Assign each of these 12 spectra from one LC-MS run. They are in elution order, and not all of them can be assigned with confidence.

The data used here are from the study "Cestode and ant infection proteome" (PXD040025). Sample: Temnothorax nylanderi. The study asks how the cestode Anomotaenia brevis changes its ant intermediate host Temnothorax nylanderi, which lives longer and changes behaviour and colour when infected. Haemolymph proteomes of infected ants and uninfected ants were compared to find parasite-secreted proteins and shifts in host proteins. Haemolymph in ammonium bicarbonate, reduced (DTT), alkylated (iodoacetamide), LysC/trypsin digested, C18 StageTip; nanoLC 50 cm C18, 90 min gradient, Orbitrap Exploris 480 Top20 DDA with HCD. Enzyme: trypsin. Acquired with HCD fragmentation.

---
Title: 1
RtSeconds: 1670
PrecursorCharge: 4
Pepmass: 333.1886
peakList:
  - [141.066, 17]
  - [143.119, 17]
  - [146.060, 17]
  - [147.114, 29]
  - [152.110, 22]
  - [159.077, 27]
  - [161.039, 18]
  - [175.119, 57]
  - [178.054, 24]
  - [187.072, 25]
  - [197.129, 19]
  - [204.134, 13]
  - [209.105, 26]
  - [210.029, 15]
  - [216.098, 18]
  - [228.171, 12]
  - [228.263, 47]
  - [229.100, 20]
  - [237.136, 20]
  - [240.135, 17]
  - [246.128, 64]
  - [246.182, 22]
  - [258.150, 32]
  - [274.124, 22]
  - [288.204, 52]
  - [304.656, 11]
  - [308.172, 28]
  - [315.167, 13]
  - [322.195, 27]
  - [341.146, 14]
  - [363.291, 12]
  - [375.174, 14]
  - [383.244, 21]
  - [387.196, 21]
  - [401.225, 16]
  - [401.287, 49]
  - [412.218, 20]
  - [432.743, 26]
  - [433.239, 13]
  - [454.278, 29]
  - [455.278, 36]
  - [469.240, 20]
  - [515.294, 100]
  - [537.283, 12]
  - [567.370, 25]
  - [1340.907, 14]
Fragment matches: 147.114 [y1 +K], 152.110 [y2 2+ +R], 515.294 [y4 +PD], 258.150 [y4 2+], 322.195 [y5 2+ +K], 274.124 [b2 +C(cam)I], 375.174 [b3 +T], 246.128 [a2], 315.167 [internal-TNV]
Best candidate: C(cam)ITNVVKPDRK (confidence 80%)

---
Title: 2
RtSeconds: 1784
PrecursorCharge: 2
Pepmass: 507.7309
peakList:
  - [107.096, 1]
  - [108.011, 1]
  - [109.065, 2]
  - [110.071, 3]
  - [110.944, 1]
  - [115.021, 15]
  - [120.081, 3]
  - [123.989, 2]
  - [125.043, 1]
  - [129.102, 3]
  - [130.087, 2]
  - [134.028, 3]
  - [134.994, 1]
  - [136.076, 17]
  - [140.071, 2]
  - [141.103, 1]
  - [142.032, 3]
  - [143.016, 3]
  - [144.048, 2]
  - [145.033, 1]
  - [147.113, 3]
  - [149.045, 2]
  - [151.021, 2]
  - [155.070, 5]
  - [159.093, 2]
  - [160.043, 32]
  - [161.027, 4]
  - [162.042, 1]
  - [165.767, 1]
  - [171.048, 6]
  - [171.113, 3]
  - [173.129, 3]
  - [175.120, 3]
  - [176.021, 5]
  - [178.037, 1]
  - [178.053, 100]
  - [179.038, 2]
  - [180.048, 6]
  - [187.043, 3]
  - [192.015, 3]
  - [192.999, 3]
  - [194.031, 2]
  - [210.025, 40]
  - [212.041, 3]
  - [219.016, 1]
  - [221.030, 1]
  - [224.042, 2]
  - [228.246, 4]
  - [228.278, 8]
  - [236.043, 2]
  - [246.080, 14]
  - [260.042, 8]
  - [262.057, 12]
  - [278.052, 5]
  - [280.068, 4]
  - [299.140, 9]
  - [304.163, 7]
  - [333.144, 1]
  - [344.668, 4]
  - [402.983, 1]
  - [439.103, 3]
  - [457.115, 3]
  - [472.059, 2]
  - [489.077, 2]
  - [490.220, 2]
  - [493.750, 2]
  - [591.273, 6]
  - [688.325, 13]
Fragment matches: 175.120 [y1 +R], 304.163 [y2 +E], 490.220 [y4 +AD], 591.273 [y5 +T], 688.325 [y6 +P], 344.668 [y6 2+], 299.140 [a2], 136.076 [immonium Y]
Best candidate: YYPTADER (confidence 75%)

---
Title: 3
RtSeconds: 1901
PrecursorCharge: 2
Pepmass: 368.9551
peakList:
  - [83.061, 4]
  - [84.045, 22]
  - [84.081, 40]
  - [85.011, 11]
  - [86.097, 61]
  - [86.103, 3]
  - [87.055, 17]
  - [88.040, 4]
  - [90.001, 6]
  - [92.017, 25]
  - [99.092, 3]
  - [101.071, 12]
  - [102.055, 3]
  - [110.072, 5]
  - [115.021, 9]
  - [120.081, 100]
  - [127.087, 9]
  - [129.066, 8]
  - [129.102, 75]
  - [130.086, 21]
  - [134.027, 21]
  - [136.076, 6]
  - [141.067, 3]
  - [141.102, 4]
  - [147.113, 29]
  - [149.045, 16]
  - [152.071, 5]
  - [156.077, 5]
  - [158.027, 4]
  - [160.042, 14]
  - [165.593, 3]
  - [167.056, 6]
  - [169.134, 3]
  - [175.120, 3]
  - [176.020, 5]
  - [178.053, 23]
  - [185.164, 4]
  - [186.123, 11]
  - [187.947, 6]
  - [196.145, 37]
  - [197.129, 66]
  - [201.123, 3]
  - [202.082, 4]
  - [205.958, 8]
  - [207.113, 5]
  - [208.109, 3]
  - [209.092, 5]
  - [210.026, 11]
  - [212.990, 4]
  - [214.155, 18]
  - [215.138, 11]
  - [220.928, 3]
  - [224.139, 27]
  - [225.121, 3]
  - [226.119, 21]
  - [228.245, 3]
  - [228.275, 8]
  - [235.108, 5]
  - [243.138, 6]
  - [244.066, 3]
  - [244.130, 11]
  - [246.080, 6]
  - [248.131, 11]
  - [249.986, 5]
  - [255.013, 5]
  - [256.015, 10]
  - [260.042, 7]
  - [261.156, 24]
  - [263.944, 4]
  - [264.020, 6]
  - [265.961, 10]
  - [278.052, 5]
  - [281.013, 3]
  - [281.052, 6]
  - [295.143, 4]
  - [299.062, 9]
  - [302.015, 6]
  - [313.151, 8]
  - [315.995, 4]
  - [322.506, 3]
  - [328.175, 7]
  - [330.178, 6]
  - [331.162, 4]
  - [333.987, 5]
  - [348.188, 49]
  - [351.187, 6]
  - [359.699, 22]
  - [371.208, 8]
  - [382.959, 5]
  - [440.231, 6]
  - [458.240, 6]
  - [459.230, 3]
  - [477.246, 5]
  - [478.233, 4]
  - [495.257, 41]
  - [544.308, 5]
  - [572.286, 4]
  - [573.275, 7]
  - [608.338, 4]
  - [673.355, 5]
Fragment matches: -
Best candidate: no peptide assigned

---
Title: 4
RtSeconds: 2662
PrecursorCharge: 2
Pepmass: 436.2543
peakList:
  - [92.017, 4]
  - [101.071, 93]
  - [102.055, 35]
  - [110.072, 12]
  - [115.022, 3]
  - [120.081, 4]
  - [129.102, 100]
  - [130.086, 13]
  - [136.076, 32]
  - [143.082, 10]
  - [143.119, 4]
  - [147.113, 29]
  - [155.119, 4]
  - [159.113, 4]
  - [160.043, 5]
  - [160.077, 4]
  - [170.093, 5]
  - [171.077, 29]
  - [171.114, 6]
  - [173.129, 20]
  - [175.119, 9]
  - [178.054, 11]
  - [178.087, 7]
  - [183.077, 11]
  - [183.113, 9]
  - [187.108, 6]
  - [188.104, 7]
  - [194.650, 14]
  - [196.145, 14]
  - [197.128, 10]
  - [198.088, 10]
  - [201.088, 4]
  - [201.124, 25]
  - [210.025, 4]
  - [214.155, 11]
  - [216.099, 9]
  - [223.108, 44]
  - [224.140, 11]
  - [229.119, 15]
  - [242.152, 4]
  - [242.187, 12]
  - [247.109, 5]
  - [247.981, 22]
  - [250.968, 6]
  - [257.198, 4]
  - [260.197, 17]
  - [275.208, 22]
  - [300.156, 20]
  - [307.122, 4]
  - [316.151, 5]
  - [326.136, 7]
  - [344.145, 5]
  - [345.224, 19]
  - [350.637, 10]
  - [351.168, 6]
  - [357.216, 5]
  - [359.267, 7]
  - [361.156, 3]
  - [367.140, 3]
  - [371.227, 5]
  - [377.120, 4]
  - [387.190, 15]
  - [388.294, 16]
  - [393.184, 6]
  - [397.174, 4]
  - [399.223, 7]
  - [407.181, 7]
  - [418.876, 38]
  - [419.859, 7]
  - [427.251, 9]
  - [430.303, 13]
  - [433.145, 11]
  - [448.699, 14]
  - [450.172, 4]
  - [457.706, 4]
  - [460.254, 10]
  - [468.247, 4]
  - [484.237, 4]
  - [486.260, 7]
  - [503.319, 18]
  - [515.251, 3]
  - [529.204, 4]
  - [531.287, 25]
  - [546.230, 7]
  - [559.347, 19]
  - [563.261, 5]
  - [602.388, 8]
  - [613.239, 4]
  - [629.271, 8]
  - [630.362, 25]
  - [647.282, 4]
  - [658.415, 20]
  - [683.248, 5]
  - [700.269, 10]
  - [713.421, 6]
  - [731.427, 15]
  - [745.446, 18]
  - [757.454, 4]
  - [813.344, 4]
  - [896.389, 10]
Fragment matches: 175.119 [y1 +R], 345.224 [y3 +GI], 460.254 [y4 +D], 531.287 [y5 +A], 630.362 [y6 +V], 242.152 [b2 +QL], 224.140 [b2-H2O], 101.071 [a1], 214.155 [a2], 427.251 [p-H2O 2+]
Best candidate: QLVADGIR (confidence 70%)

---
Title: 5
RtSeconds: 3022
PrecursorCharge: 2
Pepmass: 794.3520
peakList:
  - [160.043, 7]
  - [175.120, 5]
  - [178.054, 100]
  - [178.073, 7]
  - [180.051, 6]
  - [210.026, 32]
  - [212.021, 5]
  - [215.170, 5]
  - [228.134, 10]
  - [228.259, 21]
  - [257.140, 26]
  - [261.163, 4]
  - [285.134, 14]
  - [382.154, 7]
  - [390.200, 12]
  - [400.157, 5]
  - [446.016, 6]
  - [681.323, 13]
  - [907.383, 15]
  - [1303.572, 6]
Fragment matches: 390.200 [y3 +NEK], 681.323 [y5 +YQ], 1303.572 [y10], 285.134 [b2 +HF], 400.157 [b3 +D], 907.383 [b7], 382.154 [b3-H2O], 257.140 [a2]
Best candidate: HFDC(cam)AYIYQNEK (confidence 80%)

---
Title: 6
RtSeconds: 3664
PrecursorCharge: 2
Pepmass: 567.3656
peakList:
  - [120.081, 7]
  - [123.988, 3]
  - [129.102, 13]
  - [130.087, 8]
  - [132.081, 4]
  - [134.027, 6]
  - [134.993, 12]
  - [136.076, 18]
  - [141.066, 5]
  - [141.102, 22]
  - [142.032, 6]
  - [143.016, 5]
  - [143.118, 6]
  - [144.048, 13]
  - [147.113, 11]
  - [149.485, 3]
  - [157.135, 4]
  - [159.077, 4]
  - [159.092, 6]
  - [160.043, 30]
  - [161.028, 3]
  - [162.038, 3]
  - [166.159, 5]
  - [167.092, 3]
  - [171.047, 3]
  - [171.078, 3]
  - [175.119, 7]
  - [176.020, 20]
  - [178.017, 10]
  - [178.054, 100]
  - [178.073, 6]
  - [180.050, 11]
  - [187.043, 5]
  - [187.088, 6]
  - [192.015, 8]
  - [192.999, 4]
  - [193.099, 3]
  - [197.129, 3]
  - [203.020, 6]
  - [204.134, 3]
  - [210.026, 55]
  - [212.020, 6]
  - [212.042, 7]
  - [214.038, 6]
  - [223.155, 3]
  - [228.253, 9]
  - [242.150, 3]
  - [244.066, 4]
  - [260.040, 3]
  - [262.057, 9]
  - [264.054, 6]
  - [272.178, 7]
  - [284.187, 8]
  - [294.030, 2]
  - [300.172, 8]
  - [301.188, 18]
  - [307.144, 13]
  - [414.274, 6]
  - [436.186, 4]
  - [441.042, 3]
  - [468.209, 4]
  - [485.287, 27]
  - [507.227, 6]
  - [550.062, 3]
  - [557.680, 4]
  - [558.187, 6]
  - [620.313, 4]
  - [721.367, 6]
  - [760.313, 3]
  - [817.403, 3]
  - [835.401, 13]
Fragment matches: -
Best candidate: not identified

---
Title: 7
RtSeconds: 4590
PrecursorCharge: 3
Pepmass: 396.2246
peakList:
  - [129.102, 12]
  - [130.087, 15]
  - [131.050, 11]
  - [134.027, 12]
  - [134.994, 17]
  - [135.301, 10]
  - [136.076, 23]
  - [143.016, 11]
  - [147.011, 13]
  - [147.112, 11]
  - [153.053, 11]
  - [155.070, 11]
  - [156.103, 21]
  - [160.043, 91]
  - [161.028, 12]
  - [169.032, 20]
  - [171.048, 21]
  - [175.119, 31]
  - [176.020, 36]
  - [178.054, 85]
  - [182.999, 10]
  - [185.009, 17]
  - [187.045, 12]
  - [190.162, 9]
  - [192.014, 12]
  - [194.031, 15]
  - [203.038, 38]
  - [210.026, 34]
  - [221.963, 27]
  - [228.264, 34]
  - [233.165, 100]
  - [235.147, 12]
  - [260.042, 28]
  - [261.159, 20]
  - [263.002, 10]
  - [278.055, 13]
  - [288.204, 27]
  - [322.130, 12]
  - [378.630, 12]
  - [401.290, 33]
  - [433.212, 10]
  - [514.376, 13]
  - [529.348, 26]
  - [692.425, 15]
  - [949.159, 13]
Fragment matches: -
Best candidate: none found

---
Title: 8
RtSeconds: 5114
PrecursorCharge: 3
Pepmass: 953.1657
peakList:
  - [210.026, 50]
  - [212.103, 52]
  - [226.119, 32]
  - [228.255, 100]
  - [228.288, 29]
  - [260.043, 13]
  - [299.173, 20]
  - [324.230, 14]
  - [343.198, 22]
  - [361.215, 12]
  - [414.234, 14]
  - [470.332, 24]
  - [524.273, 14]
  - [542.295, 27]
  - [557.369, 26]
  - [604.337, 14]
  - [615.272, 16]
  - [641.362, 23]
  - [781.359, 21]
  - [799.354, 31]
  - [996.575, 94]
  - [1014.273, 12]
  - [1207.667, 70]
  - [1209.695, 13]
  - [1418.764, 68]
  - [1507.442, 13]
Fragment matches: 470.332 [y4], 557.369 [y5 +S], 996.575 [y9], 1207.667 [y11 +PN], 604.337 [y11 2+], 1418.764 [y13 +PN], 343.198 [b4], 414.234 [b5 +A], 542.295 [b6 +Q], 641.362 [b7 +V], 226.119 [b3-H2O], 212.103 [internal-PN], 299.173 [internal-VAQ], 324.230 [internal-PLI], 615.272 [internal-PSSNTQ]
Best candidate: GSVVAQVPSPSSNTQPNPNPNLDSPLIK (confidence 90%)
Chemical formula: C123H201N35O43; Matched intensity: 63%; Bond coverage: 9 of 27; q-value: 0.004

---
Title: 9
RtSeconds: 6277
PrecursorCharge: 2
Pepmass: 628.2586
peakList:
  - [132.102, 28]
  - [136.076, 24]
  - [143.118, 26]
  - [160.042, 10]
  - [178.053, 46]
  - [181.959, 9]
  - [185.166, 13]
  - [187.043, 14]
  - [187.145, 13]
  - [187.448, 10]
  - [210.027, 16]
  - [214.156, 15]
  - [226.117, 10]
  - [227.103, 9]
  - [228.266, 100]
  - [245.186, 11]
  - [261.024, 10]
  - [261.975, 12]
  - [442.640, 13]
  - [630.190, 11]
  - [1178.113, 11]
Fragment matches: -
Best candidate: unidentified

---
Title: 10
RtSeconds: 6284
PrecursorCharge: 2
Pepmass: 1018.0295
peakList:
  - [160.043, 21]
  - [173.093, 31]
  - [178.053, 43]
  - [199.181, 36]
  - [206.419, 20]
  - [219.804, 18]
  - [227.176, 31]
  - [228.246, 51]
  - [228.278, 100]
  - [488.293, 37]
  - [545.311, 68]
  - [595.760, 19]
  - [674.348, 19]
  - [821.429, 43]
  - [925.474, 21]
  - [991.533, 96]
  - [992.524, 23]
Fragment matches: 488.293 [y4], 545.311 [y5 +G], 674.348 [y6 +E], 821.429 [y7 +F], 991.533 [y9 +GI], 227.176 [b2 +LI], 199.181 [a2]
Best candidate: LITGSEDNTIGIFEGPPFK (confidence 90%)
Chemical formula: C93H143N21O30; Matched intensity: 49%; Bond coverage: 6 of 18; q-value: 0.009

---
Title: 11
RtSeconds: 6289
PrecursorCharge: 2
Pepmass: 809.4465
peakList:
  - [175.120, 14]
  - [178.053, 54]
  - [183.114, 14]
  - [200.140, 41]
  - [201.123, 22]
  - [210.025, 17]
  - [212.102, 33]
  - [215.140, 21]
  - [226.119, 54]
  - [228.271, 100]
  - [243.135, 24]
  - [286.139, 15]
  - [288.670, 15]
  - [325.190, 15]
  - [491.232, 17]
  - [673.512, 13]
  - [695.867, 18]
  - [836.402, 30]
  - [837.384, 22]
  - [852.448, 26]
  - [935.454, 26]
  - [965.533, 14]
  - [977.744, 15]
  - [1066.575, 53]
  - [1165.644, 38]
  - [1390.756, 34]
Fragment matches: 175.120 [y1 +R], 852.448 [y7], 965.533 [y8 +L], 1066.575 [y9 +T], 1165.644 [y10 +V], 1390.756 [y12 +PQ], 325.190 [b3 +NIP], 200.140 [a2]
Best candidate: NIPQVTLC(cam)LYALGR (confidence 95%)
Chemical formula: C72H120N20O20S; Matched intensity: 32%; Bond coverage: 7 of 13; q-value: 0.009

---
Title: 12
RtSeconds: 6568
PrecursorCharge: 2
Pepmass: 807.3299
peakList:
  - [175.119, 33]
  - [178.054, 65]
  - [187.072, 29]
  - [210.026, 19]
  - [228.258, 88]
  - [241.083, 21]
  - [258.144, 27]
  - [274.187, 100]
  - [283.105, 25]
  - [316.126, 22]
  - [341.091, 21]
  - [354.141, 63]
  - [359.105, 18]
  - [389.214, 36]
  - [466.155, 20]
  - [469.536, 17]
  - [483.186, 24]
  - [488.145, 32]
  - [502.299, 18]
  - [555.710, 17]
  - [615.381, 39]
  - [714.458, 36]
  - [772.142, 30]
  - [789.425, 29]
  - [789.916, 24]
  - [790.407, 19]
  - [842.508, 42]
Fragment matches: -
Best candidate: no confident match